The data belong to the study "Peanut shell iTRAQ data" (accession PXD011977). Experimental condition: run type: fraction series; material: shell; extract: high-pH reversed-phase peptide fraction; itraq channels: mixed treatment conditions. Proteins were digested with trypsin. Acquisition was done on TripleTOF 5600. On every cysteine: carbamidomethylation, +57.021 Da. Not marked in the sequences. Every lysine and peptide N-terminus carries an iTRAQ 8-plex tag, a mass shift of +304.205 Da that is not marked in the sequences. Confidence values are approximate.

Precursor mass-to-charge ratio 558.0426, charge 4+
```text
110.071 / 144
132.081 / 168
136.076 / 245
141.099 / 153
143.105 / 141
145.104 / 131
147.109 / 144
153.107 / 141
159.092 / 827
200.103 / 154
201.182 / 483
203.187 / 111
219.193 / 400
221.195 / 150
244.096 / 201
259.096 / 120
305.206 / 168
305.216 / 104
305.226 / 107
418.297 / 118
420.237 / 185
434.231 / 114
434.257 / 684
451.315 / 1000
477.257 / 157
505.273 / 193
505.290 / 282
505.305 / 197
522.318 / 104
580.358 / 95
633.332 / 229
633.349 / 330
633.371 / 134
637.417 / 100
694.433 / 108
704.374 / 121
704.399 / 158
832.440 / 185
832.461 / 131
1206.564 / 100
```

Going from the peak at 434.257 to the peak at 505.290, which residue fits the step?
A gap of 71.033 fits alanine (A), residue mass 71.037.

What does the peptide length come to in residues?
14 residues long.

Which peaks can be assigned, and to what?
451.315 (y1), 694.433 (y3), 434.257 (b1), 505.290 (b2), 633.349 (b3), 704.399 (b4), 832.440 (b5), 1206.564 (b8), 200.103 (AQ internal), 159.092 (Imm-W)

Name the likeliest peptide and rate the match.
- EAQAQMNEELSGWK [99%]

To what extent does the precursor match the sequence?
Compared with the calculated m/z (558.0412), the error amounts to +2.5 ppm.

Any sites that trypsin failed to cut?
No missed sites.

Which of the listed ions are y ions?
y1 and y3.

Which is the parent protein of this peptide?
Major facilitator superfamily (MFS) profile domain-containing protein (Ahy_B01g055239, A0A445AVP1), residues 328 to 341; the same sequence is also encoded elsewhere (other genes: 6).